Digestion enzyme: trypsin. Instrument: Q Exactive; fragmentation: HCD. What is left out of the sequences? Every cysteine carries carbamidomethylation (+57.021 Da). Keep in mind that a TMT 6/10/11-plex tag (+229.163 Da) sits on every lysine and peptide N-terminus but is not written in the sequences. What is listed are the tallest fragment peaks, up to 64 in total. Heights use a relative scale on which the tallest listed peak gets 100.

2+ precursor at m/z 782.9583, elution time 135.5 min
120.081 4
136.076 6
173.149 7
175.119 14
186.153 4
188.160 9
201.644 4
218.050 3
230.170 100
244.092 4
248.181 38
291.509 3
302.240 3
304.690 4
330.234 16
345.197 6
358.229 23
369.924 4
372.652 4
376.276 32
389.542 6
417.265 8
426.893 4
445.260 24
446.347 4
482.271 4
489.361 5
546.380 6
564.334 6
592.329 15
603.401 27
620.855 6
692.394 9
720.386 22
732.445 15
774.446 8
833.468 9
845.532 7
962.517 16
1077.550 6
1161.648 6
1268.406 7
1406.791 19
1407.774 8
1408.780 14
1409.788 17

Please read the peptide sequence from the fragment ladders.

For precursor m/z 782.9583 and charge 2+: neutral mass 1563.902 Da.

The y-ion series, read from the C-terminus, with a start of 19.018 (water plus a proton):
y1 376.276: +357.258 = K(+229.16)
y2 489.361: +113.085 = L/I
y3 546.380: +57.019 = G
y4 603.401: +57.021 = G
y5 732.445: +129.044 = E
y6 845.532: +113.087 = L/I
Intact peptide (MH+) less the final y ion: 719.38 = a gap, left open

b ladder as read from the N-terminus, with a proton (1.007) as the base:
b1 358.229: +357.222 = Q with the terminal +229.16
b2 445.260: +87.031 = S
b3 592.329: +147.069 = F
b4 720.386: +128.057 = Q
b5 833.468: +113.082 = L/I
b6 962.517: +129.049 = E

We match the spectrum to QSFQLEGGLK, calculated mass 1563.903 Da. Telling L from I takes more than these masses.

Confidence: 0.99
Assignments:
| m/z | ion |
|---|---|
| 120.081 | imm F |
| 230.170 | tag ion |
| 244.092 | internal EGG |
| 330.234 | a1 |
| 358.229 | b1 |
| 376.276 | y1 |
| 417.265 | a2 |
| 445.260 | b2 |
| 489.361 | y2 |
| 546.380 | y3 |
| 564.334 | a3 |
| 592.329 | b3 |
| 603.401 | y4 |
| 692.394 | a4 |
| 720.386 | b4 |
| 732.445 | y5 |
| 774.446 | precursor-NH3 2+ |
| 833.468 | b5 |
| 845.532 | y6 |
| 962.517 | b6 |